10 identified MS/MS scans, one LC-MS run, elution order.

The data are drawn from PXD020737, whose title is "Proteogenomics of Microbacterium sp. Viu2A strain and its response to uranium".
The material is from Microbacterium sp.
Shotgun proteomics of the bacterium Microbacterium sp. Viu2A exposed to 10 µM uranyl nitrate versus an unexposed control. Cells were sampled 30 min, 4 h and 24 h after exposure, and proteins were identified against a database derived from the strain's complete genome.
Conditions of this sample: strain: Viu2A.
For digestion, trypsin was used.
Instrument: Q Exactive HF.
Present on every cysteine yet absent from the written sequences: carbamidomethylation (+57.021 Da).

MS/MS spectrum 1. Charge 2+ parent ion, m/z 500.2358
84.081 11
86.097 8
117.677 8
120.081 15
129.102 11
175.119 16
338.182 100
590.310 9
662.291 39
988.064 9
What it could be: {"NFERDYR": 0.85}
Theoretical neutral mass: 998.4570 Da | Bonds covered: 2 of 6
What each peak is: y2 = 338.182; b5 = 662.291; y1 = 175.119; immonium F = 120.081

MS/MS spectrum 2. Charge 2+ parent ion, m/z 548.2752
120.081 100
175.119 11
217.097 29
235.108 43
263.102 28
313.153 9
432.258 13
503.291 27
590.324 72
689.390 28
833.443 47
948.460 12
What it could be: {"FDGSVSAGTVR": 0.99}
Theoretical neutral mass: 1094.5356 Da | Bonds covered: 7 of 10
What each peak is: immonium F = 120.081; y6 = 590.324; y9 = 833.443; a2 = 235.108; b2 = 263.102; y7 = 689.390; y5 = 503.291; y4 = 432.258; y10 = 948.460; y1 = 175.119

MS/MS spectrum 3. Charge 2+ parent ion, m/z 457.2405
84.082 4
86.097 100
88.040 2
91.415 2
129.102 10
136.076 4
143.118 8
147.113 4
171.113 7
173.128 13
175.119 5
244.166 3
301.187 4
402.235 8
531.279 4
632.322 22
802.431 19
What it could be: {"[Gln->pyro-Glu]-QTGLLDQR": 0.90}
Theoretical neutral mass: 912.4665 Da | Bonds covered: 3 of 7
What each peak is: immonium L/I = 86.097; y7 = 802.431; GL-CO internal = 143.118; GL internal = 171.113; y1 = 175.119; y4 = 531.279; immonium D = 88.040

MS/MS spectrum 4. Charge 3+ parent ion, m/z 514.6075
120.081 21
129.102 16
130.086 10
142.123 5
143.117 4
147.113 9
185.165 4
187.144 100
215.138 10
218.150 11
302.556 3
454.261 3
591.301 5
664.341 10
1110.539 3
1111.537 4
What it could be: {"TIFGTDHRAPEVAK": 0.90}
Theoretical neutral mass: 1540.7998 Da | Bonds covered: 4 of 13
What each peak is: a2 = 187.144; immonium F = 120.081; y1-H2O = 129.102; y2 = 218.150; b2 = 215.138; y1-NH3 = 130.086; y12²⁺ = 664.341; y1 = 147.113; y8²⁺ = 454.261

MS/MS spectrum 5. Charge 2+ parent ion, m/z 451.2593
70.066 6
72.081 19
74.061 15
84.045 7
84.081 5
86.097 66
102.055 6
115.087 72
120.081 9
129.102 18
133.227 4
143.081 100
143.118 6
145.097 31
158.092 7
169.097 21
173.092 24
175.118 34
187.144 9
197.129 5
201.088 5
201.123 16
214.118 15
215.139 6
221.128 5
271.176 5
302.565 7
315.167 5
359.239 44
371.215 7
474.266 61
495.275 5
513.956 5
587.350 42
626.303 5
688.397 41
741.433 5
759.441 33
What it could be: {"AAATIDALR": 0.99}
Theoretical neutral mass: 900.5029 Da | Bonds covered: 6 of 8
What each peak is: b2 = 143.081; a2 = 115.087; immonium L/I = 86.097; y4 = 474.266; y3 = 359.239; y5 = 587.350; y6 = 688.397; y1 = 175.118; y7 = 759.441; AT-CO internal = 145.097; AT internal = 173.092; immonium T = 74.061; b3 = 214.118; TI-CO internal = 187.144; y1-NH3 = 158.092; y7-H2O²⁺ = 371.215; TI internal = 215.139; y2-NH3 = 271.176; b4 = 315.167; TI-H2O internal = 197.129

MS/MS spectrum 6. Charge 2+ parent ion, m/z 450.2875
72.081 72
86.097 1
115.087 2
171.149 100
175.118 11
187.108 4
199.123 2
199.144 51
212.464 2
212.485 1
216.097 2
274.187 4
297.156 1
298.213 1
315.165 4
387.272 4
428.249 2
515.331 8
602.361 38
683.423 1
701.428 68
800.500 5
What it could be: {"VVVSQLVR": 0.99}
Theoretical neutral mass: 898.5600 Da | Bonds covered: 7 of 7
What each peak is: a2 = 171.149; immonium V = 72.081; y6 = 701.428; b2 = 199.144; y5 = 602.361; y1 = 175.118; y4 = 515.331; y7 = 800.500; y2 = 274.187; y3 = 387.272; VS internal = 187.108; VSQ internal = 315.165; VSQL internal = 428.249; SQ internal = 216.097; immonium L/I = 86.097; VSQ-H2O internal = 297.156; y6-H2O = 683.423; b3 = 298.213

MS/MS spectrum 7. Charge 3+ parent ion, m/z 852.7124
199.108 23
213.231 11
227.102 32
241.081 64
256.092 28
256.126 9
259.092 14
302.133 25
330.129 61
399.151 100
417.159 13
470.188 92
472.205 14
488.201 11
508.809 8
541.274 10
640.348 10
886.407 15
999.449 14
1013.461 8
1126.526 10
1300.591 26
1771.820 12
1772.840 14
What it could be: {"[Acetyl]-TDASAAPEPASTDSSLEEDVHEQK": 0.90}
Theoretical neutral mass: 2555.1147 Da | Bonds covered: 11 of 23
What each peak is: b4-H2O = 399.151; b5-H2O = 470.188; b2-H2O = 241.081; b3 = 330.129; PE internal = 227.102; y11 = 1300.591; a3 = 302.133; PE-CO internal = 199.108; y16²⁺ = 886.407; PASTD internal = 472.205; b2 = 259.092; y18²⁺ = 999.449; b4 = 417.159; y16 = 1771.820; b5 = 488.201; y4 = 541.274; y5 = 640.348; y9 = 1126.526; y8 = 1013.461

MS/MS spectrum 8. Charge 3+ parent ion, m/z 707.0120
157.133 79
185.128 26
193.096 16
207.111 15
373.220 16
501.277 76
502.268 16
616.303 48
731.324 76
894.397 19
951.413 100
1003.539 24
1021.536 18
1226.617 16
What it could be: {"AIATAGHGIAASFGYDDGATPR": 0.90}
Theoretical neutral mass: 2118.0130 Da | Bonds covered: 8 of 21
What each peak is: y9 = 951.413; a2 = 157.133; y5 = 501.277; y7 = 731.324; y6 = 616.303; b2 = 185.128; b12-H2O = 1003.539; y8 = 894.397; b12 = 1021.536; y3 = 373.220; b12-H2O²⁺ = 502.268

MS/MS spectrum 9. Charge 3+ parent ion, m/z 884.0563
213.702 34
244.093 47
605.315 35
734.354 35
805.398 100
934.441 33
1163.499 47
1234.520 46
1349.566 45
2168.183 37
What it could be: {"AALGGDETTEDQLDADNEAEEDTLK": 0.90}
Theoretical neutral mass: 2649.1413 Da | Bonds covered: 7 of 24
What each peak is: y7 = 805.398; DQ internal = 244.093; y10 = 1163.499; y11 = 1234.520; y12 = 1349.566; y5 = 605.315; y6 = 734.354; y8 = 934.441

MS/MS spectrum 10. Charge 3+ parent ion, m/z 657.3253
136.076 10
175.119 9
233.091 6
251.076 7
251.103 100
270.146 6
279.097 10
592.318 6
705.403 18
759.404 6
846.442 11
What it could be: {"DYSSLEIDRADLFGNVR": 0.90}
Theoretical neutral mass: 1968.9541 Da | Bonds covered: 5 of 16
What each peak is: a2 = 251.103; y6 = 705.403; y15²⁺ = 846.442; immonium Y = 136.076; b2 = 279.097; y1 = 175.119; y5 = 592.318; y13²⁺ = 759.404